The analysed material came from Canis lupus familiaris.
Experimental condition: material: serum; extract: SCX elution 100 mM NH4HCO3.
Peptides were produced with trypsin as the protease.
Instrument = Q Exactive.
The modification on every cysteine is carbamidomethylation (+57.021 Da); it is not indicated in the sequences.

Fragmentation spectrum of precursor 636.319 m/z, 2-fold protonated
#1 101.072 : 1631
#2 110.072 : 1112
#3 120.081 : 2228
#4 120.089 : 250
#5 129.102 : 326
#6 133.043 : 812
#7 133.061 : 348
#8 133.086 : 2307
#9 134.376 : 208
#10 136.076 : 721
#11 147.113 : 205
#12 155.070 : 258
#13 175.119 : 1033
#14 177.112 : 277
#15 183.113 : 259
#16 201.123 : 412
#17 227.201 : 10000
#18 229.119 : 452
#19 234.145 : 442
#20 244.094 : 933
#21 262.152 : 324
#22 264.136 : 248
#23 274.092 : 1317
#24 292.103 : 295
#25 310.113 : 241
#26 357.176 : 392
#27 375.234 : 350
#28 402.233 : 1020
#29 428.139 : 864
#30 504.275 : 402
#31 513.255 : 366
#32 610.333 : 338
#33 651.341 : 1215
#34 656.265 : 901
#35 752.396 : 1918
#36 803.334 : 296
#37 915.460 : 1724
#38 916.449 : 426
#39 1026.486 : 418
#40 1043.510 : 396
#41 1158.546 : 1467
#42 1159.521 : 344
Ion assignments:
ion	m/z
y1	175.12
y2	262.15
y3	375.23
y4	504.28
y5	651.34
y6	752.40
y7	915.46
y8	1043.51
y9	1158.55
b2	229.12
b3	357.18
y8-NH3	1026.49
y8-H2O^2+	513.26
a2	201.12
imm Q	101.07
imm F	120.08
imm Y	136.08
Sequence: IDQYTFELSR 99%
Molecular formula: C57H86N14O19 | Intensity explained: 39% | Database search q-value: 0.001 | Species: Canis lupus | Neutral mass: 1270.623 Da | Peptide ends: one end was not made by the enzyme | Stretches of unproven order: none